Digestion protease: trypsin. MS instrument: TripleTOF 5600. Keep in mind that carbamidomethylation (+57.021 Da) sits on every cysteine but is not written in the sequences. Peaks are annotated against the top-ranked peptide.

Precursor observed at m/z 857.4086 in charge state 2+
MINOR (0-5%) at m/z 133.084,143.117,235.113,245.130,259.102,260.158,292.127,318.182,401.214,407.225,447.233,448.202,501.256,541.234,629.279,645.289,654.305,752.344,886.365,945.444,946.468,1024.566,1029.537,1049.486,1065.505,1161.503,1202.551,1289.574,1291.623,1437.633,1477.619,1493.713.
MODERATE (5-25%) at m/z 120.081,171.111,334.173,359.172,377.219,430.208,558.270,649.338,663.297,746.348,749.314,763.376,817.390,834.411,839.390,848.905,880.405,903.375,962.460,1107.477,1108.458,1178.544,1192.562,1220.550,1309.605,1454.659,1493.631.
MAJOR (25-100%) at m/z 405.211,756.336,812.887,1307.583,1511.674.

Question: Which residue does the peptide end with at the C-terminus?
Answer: Alanine, symbol A.

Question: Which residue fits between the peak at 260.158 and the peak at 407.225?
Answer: Peak-to-peak difference 147.067; matches phenylalanine (F), residue mass 147.068.

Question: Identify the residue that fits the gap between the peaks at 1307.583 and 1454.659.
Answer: Between the peaks lies a gap of 147.076, matching phenylalanine (F), for which the residue mass is 147.068.

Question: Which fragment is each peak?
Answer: imm(F) = 120.081 | a2+ = 143.117 | b2+ = 171.111 | int PF = 245.130 | y3+ = 260.158 | int GYA = 292.127 | int FGI = 318.182 | b3+ = 334.173 | int PFN = 359.172 | a4+ = 377.219 | b4+ = 405.211 | y4+ = 407.225 | int APFN = 430.208 | b6+ = 649.338 | b7-NH3+ = 746.348 | y7+ = 752.344 | b7+ = 763.376 | b8-NH3+ = 817.390 | b8+ = 834.411 | p-NH3++ = 848.905 | y8+ = 880.405 | b9-NH3+ = 945.444 | b9+ = 962.460 | b10+ = 1049.486 | y10+ = 1065.505 | b11-NH3+ = 1161.503 | b11+ = 1178.544 | b12-H2O+ = 1289.574 | b12+ = 1307.583 | y12+ = 1309.605 | b13-NH3+ = 1437.633 | b13+ = 1454.659 | b14+ = 1511.674

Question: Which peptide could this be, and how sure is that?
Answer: LGYAPFNAQSEEFGIA
ID confidence: near certain

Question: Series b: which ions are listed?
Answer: b2, b3, b4, b6, b7, b8, b9, b10, b11, b12, b13 and b14.